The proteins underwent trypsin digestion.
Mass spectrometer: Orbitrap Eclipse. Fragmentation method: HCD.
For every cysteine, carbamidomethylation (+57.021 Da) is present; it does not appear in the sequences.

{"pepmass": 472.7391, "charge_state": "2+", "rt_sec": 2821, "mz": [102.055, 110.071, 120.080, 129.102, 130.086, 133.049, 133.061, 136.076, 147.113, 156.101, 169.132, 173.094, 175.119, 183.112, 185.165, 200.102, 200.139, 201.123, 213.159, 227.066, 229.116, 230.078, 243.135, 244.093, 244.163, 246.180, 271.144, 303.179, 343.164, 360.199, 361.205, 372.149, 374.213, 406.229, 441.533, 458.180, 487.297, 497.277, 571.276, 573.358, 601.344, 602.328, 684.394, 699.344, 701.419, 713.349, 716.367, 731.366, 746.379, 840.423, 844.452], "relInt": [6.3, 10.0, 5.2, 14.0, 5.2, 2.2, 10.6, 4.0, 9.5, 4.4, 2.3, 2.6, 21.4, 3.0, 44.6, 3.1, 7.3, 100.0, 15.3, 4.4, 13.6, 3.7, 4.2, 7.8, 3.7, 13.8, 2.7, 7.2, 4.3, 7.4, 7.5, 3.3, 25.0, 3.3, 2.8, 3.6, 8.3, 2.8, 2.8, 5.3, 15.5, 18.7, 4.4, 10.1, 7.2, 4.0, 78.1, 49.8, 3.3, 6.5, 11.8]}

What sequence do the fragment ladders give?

The precursor sits at m/z 472.7391 with charge 2+, so the neutral mass is 943.464 Da.

y ladder (C-terminus first), start = water + proton (19.018):
y1 175.119: +156.101 = R
y2 303.179: +128.060 = Q
y3 374.213: +71.034 = A
y4 487.297: +113.084 = L/I
y5 601.344: +114.047 = N
y6 716.367: +115.023 = D
Intact peptide (MH+) less the final y ion: 228.10 = a gap (could be D + L/I, or E + V, or M + P, or N + N, in either order)

b series read N-terminus first; origin at a proton (1.007):
b2 229.116: +228.109 = a gap (could be D + L/I, or E + V, or M + P, in either order)
b4 458.180: +229.064 = a gap (could be D + N, in either order)
b5 571.276: +113.096 = L/I
Subtracting water and the last b ion from MH+: 355.18 = a gap of unknown composition

Putting the steps together: <gap 228.109>DNLAQR. This is not a full sequence. Mass does not tell L from I, so L stands for either.

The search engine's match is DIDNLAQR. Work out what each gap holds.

DI accounts for the 228.109 gap (calc. 228.111).
Peptide mass: 943.472 Da (calculated).

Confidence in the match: 99%
Peak annotations: 201.123 = a2+, 716.367 = y6+, 374.213 = y3+, 175.119 = y1+, 601.344 = y5+, 229.116 = b2+, 699.344 = y6-NH3+, 487.297 = y4+, 303.179 = y2+, 230.078 = int DN, 458.180 = b4+, 406.229 = y7-H2O++, 200.102 = int AQ, 571.276 = b5+
Probably mixed in: VLEELGQR [z=2] - 213.159 = b2+, 360.199 = y3+, 602.328 = y5+, 731.366 = y6+, 844.452 = y7+